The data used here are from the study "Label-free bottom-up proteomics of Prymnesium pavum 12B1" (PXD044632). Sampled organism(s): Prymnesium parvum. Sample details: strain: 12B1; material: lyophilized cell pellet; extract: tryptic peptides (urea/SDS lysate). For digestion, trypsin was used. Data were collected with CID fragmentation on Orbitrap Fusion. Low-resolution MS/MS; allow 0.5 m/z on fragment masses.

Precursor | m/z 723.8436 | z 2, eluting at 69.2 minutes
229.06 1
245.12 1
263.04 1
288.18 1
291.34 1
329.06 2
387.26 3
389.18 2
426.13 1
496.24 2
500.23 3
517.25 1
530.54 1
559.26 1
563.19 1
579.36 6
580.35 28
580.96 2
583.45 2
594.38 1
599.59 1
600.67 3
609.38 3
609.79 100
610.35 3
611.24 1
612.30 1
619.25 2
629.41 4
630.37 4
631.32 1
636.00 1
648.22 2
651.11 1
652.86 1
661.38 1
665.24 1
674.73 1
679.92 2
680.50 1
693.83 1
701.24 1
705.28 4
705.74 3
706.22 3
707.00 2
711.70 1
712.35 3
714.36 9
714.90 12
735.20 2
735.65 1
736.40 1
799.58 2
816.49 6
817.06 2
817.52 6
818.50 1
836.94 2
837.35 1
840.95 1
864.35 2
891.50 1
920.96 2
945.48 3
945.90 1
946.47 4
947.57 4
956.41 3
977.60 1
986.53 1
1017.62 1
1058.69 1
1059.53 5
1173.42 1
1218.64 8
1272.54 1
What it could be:
- VEPGSLESMENVR | very strong, 99%
Chemical formula: C59H99N17O23S
Monoisotopic mass: 1445.6820 Da
Mass error: -6.5 ppm
Backbone bonds with an ion: 3 of 12
From protein: WW domain-containing protein (AB1Y20_010417, A0AB34IRE8)
Position in protein: 1126-1138
Organism: Prymnesium parvum
Order taken from the database: V1-E2, P3-E7, S8-E10, N11-R13
Matched peaks: 500.23 (y4-17); 609.79 (y11^2+); 712.35 (b7); 714.90 (p-18^2+); 1059.53 (b10); 1218.64 (y11)